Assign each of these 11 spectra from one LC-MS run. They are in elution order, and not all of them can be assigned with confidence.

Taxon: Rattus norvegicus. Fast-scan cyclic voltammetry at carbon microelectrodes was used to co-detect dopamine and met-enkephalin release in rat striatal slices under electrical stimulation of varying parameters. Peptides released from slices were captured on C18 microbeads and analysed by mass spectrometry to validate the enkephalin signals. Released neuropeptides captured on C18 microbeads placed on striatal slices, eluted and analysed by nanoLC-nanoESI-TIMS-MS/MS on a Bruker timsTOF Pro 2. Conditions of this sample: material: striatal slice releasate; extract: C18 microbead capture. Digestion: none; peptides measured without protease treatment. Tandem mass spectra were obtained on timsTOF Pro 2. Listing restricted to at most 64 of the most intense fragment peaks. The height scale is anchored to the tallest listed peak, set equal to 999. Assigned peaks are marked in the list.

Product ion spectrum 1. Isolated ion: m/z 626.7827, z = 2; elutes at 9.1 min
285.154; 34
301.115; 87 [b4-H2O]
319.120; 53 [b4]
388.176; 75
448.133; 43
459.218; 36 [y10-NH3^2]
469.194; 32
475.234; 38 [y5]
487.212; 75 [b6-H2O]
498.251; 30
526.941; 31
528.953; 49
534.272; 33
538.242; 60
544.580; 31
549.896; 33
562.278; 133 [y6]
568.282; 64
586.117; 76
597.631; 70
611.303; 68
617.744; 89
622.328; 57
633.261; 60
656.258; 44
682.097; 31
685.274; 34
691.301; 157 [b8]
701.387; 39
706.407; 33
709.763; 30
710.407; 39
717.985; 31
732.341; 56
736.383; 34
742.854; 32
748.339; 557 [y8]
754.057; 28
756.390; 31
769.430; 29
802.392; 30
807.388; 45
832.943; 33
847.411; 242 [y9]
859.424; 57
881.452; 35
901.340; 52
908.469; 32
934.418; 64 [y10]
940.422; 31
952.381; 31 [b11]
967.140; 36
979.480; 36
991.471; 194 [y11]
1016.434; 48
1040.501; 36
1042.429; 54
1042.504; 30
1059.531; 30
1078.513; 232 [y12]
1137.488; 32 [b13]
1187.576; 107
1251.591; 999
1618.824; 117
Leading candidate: SSSGSVGESSSKGP (99%)
Chemical formula: C48H81N15O24 | Precursor error: -5.6 ppm | Measured neutral mass: 1251.551 Da

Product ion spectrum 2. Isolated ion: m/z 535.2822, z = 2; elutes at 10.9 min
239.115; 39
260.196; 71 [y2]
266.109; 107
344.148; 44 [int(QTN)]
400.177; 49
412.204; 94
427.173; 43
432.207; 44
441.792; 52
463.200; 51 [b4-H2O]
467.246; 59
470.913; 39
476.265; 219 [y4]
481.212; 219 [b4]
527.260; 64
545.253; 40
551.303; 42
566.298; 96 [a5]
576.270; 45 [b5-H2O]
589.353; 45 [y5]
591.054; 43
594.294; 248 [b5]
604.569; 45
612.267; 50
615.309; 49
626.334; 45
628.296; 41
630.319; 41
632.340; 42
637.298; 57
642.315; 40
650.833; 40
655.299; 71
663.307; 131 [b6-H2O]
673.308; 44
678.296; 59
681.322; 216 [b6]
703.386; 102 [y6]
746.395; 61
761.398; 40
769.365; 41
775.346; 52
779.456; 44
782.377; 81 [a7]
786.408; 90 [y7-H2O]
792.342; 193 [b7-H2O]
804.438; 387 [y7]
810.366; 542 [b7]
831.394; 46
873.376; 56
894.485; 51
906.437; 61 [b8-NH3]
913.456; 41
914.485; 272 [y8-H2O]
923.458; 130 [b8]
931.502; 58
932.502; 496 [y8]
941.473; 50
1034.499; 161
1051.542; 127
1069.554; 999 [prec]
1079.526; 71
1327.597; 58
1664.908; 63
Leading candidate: HQTNISELK (99%)
Chemical formula: C45H76N14O16 | Precursor error: -6.1 ppm | Measured neutral mass: 1068.550 Da

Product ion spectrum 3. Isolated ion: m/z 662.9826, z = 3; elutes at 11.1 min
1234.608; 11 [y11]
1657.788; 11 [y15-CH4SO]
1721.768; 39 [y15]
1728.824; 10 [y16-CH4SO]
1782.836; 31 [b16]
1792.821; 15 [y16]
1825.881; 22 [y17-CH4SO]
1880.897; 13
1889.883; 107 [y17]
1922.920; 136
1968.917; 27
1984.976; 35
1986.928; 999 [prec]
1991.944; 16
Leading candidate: PPAPM(+15.99)QDRSPSPRHPDVS (75%)
Measured neutral mass: 1985.926 Da

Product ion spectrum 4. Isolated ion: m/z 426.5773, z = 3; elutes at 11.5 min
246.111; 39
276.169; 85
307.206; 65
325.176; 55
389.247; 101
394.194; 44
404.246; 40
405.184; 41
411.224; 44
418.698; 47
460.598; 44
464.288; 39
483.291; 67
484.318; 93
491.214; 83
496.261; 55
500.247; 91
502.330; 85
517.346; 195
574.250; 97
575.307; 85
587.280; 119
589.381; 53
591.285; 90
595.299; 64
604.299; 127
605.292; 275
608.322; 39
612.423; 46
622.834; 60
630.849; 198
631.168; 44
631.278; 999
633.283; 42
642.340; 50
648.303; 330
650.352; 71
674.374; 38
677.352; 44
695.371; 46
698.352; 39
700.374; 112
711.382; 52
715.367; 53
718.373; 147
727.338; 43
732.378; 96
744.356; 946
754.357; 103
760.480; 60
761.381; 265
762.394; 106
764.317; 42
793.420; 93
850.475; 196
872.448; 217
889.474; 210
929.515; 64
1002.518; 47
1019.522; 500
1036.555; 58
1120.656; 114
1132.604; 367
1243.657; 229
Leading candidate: no confident match
Measured neutral mass: 1276.710 Da

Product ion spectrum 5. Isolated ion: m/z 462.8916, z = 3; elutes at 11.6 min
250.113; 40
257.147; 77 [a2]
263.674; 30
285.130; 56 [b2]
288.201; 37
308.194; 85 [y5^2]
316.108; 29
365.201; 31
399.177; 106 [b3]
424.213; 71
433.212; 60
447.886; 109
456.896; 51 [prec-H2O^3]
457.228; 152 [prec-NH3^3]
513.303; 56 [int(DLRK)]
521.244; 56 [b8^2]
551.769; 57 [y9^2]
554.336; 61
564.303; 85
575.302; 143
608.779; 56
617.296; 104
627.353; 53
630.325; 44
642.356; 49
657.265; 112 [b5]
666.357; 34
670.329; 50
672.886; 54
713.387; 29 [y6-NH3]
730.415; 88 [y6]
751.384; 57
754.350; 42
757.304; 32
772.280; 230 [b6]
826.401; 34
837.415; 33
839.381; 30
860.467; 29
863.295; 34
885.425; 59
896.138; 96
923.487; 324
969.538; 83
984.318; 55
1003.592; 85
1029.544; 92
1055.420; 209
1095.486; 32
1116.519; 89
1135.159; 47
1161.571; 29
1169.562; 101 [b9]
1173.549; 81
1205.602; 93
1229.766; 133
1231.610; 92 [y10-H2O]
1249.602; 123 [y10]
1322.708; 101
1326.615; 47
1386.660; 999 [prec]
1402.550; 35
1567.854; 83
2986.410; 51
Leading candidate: HFNEEDLRKQA (95%)
Chemical formula: C59H91N19O20 | Precursor error: -11.4 ppm | Measured neutral mass: 1385.653 Da

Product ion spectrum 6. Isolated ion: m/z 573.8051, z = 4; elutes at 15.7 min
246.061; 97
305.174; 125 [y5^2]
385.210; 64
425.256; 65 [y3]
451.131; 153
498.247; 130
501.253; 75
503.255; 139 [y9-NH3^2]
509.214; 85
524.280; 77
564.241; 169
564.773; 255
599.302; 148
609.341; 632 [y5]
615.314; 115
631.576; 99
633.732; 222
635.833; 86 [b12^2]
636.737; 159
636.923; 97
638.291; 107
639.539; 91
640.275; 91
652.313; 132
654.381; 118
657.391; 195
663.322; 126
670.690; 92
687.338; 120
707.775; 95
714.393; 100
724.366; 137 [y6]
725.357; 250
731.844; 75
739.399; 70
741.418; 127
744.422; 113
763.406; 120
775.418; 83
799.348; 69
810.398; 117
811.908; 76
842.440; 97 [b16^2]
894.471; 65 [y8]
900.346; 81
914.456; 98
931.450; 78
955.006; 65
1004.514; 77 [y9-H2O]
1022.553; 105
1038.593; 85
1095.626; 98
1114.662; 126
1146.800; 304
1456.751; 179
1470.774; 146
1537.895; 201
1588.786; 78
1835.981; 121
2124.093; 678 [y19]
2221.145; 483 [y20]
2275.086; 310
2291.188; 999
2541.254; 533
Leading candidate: APSGRM(+15.99)SVLKNLQGLDPSHRI (90%)
Chemical formula: C97H166N32O30S | Precursor error: -11.1 ppm | Measured neutral mass: 2291.191 Da

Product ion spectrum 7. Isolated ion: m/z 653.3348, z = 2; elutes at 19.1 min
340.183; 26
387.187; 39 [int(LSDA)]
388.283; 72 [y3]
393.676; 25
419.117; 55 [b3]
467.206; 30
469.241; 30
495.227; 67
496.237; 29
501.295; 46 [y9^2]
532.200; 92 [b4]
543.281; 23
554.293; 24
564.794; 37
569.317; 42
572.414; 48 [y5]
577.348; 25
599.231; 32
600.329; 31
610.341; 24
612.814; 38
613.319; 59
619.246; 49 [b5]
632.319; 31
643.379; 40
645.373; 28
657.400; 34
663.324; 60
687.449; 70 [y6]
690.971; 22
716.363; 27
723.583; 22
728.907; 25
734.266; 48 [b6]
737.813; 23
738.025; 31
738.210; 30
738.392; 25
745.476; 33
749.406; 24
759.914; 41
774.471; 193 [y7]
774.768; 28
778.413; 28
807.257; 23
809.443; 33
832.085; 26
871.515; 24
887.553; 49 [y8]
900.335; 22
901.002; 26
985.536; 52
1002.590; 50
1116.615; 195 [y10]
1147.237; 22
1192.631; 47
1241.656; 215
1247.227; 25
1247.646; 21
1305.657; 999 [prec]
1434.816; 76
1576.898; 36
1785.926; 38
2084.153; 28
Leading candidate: (+42.01)-M(+15.99)DNLSDALKKL (98%)
Chemical formula: C55H96N14O20S | Precursor error: -7.3 ppm | Measured neutral mass: 1304.655 Da

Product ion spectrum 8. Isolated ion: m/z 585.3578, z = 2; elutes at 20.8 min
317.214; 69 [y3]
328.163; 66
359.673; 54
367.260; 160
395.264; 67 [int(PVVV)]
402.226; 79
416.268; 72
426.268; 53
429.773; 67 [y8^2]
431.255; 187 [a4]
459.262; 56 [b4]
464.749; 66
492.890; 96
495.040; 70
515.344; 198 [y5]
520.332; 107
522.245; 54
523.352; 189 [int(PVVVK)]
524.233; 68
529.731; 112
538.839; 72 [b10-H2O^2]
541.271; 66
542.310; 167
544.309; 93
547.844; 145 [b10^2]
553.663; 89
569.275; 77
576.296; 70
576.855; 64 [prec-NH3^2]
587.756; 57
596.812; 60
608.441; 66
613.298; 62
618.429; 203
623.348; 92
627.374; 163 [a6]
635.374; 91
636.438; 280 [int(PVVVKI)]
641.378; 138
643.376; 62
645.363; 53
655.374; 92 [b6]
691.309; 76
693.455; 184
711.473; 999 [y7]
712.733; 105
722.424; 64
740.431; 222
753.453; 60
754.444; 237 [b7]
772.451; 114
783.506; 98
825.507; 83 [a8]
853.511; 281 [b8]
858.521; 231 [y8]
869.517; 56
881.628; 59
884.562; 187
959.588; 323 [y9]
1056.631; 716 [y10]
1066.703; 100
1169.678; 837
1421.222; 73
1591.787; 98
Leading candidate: LPTFPVVVKIG (98%)
Chemical formula: C58H96N12O13 | Precursor error: -17.9 ppm | Measured neutral mass: 1168.701 Da

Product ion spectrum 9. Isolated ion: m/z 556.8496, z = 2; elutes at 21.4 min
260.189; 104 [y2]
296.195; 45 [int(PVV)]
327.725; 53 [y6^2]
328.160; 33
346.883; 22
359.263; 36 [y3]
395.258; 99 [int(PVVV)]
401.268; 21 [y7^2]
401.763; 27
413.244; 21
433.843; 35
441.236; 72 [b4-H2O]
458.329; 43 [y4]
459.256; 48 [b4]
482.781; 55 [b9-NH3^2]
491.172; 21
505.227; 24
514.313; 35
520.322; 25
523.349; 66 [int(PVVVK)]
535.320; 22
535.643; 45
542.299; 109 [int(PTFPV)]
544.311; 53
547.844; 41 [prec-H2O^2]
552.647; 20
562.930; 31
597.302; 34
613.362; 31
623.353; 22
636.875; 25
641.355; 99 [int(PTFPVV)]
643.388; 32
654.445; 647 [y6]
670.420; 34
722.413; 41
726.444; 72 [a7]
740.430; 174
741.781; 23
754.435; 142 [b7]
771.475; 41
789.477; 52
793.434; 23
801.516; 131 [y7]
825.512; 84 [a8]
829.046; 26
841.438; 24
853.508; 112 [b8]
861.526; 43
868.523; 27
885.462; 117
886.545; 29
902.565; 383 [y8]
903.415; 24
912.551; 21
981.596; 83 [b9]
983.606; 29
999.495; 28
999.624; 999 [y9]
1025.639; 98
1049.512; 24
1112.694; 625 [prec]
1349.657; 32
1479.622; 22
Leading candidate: LPTFPVVVKI (98%)
Chemical formula: C56H93N11O12 | Precursor error: -14.3 ppm | Measured neutral mass: 1111.685 Da

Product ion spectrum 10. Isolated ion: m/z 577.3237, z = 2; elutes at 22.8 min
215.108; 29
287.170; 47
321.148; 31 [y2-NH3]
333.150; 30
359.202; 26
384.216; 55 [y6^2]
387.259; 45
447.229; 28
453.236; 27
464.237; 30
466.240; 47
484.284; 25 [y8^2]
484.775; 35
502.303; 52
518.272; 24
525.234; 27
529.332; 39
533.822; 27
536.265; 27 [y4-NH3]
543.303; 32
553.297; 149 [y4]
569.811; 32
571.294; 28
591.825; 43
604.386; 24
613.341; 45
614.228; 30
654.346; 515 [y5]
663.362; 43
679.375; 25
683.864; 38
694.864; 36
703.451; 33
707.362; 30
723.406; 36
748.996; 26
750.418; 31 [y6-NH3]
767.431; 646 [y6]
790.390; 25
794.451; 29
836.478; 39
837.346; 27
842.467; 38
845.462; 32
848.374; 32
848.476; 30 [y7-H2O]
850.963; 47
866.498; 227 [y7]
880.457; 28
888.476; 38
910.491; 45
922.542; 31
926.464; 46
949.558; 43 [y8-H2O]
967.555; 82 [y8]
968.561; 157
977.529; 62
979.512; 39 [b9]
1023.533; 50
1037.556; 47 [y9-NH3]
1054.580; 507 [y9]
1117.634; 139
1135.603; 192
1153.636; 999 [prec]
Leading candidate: VSTVLTSKYR (98%)
Chemical formula: C51H88N14O16 | Precursor error: -15.1 ppm | Measured neutral mass: 1152.633 Da

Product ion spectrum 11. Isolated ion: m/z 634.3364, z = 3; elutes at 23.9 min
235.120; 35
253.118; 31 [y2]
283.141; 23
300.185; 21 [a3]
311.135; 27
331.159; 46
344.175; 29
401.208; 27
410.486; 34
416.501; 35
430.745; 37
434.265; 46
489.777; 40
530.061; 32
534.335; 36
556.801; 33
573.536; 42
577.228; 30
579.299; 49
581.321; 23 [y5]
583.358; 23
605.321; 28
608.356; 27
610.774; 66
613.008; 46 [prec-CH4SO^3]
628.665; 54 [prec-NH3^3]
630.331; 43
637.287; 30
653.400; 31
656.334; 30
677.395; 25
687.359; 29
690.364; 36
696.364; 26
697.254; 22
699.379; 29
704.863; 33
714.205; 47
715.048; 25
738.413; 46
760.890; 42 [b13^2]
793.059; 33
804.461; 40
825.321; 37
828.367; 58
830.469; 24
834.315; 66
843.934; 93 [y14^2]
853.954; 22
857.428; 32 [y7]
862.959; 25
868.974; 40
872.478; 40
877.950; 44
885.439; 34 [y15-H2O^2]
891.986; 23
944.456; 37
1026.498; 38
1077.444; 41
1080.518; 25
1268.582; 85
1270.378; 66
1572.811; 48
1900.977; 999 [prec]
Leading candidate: (+42.01)-ATLEKLM(+15.99)KAFESLKSF (70%)
Measured neutral mass: 1899.987 Da